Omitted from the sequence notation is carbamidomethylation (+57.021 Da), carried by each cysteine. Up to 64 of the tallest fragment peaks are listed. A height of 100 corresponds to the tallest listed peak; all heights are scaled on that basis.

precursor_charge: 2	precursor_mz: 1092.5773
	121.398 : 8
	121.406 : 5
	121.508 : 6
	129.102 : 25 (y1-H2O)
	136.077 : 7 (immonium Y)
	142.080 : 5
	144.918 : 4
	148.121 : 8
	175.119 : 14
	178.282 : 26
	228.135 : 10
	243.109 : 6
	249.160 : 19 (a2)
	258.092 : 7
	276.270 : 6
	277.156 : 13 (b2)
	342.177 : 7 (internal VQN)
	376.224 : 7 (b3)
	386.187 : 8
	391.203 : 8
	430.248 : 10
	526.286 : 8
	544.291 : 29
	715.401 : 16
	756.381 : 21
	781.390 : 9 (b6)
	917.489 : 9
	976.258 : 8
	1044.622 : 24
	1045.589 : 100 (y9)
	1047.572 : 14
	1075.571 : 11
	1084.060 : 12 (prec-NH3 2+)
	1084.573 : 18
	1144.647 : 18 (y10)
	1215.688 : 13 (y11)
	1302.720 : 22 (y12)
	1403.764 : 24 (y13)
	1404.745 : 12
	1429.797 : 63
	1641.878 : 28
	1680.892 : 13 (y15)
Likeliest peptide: LYVQNYTSAVPGTCLTIRK
Match confidence: 0.90
PTMs: only the fixed ones
Formula: C97H158N26O29S
Monoisotopic mass: 2183.1409 Da
Precursor error: -0.4 ppm
Matched intensity: 42%
Taxon: Mus musculus
Observed mass: 2183.140 Da

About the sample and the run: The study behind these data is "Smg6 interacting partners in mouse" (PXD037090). The specimen is from Mus musculus. Experimental condition: material: chromatoid body from testis; genotype: control (Smg6 floxed, Ngn3-Cre negative); extract: DDX4 immunoprecipitation (chromatoid body isolation). Protease used: trypsin. MS2 spectra: HCD, acquired on LTQ Orbitrap Elite.